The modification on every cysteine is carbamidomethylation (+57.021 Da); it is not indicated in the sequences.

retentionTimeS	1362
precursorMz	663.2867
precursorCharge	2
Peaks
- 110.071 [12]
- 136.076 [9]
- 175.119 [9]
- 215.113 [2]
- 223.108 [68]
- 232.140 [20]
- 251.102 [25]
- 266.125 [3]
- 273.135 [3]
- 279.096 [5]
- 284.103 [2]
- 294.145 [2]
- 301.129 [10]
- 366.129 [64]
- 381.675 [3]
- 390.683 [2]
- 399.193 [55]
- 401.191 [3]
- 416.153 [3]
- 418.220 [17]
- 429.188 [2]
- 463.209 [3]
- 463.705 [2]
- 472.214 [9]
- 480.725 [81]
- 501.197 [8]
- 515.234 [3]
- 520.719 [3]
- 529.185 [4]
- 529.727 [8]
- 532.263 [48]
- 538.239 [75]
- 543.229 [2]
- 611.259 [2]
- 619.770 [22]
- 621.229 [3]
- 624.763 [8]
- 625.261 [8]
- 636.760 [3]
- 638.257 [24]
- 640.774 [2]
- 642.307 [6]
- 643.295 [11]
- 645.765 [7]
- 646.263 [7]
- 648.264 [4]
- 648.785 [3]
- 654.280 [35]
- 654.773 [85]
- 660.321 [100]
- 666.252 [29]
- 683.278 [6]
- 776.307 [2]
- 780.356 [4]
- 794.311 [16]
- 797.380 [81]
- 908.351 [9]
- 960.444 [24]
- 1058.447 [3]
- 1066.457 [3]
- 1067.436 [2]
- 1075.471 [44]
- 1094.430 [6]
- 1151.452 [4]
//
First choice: SYDYHQNWGR
Confidence: 99%
Chemical formula: C59H76N18O18 | Calculated monoisotopic mass: 1324.5585 Da | Explained intensity: 92% | Bond coverage: 9 of 9 | Order not fixed by the main ion series: none
Identified fragments: 660.32 y5 | 654.77 precursor-17^2 | 480.73 y7^2 | 797.38 y6 | 538.24 y8^2 | 223.11 a2 | 366.13 b3 | 399.19 y6^2 | 532.26 y4 | 1075.47 y8 | 654.28 precursor-18^2 | 666.25 b5 | 251.10 b2 | 960.44 y7 | 638.26 a5 | 619.77 y9^2 | 232.14 y2 | 418.22 y3 | 794.31 b6 | 110.07 imm H | 643.30 y5-17 | 301.13 int YH | 908.35 b7 | 175.12 y1 | 472.21 y7-17^2 | 136.08 imm Y | 529.73 y8-17^2 | 1094.43 b8 | 279.10 int YD | 780.36 y6-17 | 1151.45 b9 | 1058.45 y8-17 | 266.13 int HQ | 401.19 y3-17 | 273.14 int YH-28 | 515.23 y4-17 | 215.11 y2-17 | 776.31 b6-18 | 611.26 y9-17^2 | 390.68 y6-17^2 | 429.19 int YHQ | 543.23 int YHQN

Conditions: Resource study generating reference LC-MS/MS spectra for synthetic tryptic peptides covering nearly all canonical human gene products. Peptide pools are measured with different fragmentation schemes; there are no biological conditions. Recorded for this sample: run type: standard. The peptide ions were fragmented by HCD. Origin: chemical peptide synthesis.